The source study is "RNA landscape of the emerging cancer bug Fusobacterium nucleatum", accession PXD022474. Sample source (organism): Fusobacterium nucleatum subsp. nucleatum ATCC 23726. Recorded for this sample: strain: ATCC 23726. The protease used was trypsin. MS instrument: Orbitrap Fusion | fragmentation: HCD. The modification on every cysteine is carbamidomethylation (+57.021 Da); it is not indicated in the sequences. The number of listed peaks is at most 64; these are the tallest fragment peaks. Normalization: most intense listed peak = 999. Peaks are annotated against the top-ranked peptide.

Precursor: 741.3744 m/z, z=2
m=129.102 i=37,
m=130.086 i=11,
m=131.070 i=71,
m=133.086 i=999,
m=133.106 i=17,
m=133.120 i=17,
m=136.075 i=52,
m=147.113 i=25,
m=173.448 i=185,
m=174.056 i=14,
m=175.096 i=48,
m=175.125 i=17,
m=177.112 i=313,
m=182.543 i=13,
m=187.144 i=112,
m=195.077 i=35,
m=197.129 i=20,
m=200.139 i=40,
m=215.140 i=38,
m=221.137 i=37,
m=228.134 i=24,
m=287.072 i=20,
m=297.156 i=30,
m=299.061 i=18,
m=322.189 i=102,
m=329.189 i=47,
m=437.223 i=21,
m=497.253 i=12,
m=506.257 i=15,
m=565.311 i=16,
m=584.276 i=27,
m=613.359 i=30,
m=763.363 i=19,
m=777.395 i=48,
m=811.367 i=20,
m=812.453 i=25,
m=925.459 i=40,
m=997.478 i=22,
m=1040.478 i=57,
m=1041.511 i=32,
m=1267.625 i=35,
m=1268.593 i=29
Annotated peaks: a_2 at 187.144, b_2-18 at 197.129, b_2 at 215.140, y_2 at 322.189, b_3 at 329.189, y_3 at 437.223, y_4 at 584.276, y_7 at 925.459, y_8 at 1040.478, y_10 at 1267.625
Top hit: TINLDNNIFDFR, 0.99
Modifications: none
Monoisotopic mass: 1480.7310 Da
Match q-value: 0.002